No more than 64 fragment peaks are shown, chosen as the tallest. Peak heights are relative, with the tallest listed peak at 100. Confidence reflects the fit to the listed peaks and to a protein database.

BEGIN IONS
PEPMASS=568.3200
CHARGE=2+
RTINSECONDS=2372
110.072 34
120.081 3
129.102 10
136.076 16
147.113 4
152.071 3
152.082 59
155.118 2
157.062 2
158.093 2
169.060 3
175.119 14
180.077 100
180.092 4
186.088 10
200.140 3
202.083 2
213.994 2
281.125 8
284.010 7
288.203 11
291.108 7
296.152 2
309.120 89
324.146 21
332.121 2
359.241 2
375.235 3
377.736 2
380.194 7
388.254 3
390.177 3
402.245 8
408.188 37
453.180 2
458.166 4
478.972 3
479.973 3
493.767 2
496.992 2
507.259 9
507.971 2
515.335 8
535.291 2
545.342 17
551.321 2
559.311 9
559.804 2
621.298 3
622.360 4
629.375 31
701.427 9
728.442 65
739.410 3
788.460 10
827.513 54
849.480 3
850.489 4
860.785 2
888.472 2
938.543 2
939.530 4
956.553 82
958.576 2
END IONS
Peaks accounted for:
y1+	175.119
y2+	288.203
y3+	402.245
y4+	515.335
y5+	629.375
y6+	728.442
y7+	827.513
y8+	956.553
b1+	180.077
b2+	309.120
b3+	408.188
b4+	507.259
b5+	621.298
y1-NH3+	158.093
y8-H2O+	938.543
y8-NH3+	939.530
b2-H2O+	291.108
b3-H2O+	390.177
a1+	152.082
a2+	281.125
a3+	380.194
precursor-H2O++	559.311
precursor-NH3++	559.804
immonium H	110.072
Top candidate: [+42.0106]-HEVVNINLR - 0.90
Molecular formula: C49H82N16O15
Precursor error: +9.6 ppm
Intensity explained: 78%
Backbone bonds with an ion: 8 of 8
Source protein: Glutathione S-transferase omega-2 (GSTO2, Q9H4Y5)
Residues: 49-57
Protein's organism: Homo sapiens
Order taken from the database: none

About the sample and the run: Species of origin: Homo sapiens. Proteolysis: trypsin. Peptide fragmentation: HCD.